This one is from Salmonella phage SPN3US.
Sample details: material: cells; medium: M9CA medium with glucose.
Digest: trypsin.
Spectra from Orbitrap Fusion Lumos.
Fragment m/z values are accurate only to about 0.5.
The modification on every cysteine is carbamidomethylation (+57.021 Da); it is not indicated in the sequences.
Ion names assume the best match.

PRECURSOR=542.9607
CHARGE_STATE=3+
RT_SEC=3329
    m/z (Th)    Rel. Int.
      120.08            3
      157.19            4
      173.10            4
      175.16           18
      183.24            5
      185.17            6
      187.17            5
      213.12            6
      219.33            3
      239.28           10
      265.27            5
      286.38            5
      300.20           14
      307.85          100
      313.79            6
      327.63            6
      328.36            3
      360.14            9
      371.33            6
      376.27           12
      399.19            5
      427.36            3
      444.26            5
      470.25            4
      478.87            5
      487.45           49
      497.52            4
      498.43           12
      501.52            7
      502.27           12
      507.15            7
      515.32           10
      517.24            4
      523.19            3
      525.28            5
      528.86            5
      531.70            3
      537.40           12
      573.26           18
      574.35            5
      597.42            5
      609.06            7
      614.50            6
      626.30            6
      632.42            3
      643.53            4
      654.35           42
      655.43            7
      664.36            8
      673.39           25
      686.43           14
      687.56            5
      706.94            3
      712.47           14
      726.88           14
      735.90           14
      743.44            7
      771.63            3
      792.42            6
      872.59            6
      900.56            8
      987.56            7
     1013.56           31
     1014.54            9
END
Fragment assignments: [(120.08, "immonium F"), (175.16, "y1"), (265.27, "b2-NH3"), (307.85, "y5(2+)"), (376.27, "b6(2+)"), (444.26, "y3"), (487.45, "y8(2+)"), (498.43, "b8-H2O(2+) or y4-NH3"), (515.32, "y4"), (525.28, "b4"), (537.40, "precursor-H2O(3+)"), (597.42, "y5-NH3"), (609.06, "y10(2+)"), (614.50, "y5"), (654.35, "b5"), (655.43, "b5 iso1"), (664.36, "y11-H2O(2+)"), (673.39, "y11(2+)"), (712.47, "y6-NH3"), (726.88, "b12(2+)"), (1013.56, "b8"), (1014.54, "b8 iso1")]
Best candidate: (+26.02)-VRENEPFDVALRR
Estimated confidence: 0.65